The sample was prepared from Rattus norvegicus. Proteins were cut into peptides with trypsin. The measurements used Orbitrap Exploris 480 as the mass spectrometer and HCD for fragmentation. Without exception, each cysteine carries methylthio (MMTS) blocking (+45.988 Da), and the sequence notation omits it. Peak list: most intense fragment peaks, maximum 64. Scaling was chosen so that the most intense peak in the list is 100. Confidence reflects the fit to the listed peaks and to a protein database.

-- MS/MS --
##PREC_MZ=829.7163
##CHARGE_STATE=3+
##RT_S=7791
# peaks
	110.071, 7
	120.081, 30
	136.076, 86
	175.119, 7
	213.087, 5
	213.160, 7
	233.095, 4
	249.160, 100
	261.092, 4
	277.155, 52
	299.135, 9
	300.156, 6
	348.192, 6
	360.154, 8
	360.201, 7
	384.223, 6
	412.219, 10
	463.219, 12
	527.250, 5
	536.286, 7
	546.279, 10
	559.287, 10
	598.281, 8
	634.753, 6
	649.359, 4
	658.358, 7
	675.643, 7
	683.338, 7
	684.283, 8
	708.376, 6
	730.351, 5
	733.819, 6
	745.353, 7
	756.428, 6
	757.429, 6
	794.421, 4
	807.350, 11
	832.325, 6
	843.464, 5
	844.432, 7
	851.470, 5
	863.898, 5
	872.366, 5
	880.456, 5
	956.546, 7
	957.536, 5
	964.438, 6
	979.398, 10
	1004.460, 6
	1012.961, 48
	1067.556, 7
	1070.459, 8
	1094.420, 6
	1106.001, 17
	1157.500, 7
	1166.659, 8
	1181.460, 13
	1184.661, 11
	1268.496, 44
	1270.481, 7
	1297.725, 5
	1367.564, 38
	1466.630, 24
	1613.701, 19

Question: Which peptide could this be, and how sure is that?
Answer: YLADPSNLFVVSSDFCHWGQR (prob. 99%)

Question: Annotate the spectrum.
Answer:
- imm. H, 110.07
- imm. F, 120.08
- imm. Y, 136.08
- y1, 175.12
- internal DP, 213.09
- a2, 249.16
- b2, 277.16
- internal PSN, 299.14
- internal LAD, 300.16
- b3, 348.19
- y3, 360.20
- internal PSNL, 412.22
- b4, 463.22
- y4, 546.28
- internal PSNLF, 559.29
- y10^2, 634.75
- internal PSNLFV, 658.36
- y5, 683.34
- y11^2, 684.28
- y12^2, 733.82
- y13^2, 807.35
- y6, 832.33
- y14^2, 863.90
- y16^2, 964.44
- y7, 979.40
- b9-NH3, 1004.46
- y17^2, 1012.96
- y8, 1094.42
- y19^2, 1106.00
- y9, 1181.46
- y10, 1268.50
- y11, 1367.56
- y12, 1466.63
- y13, 1613.70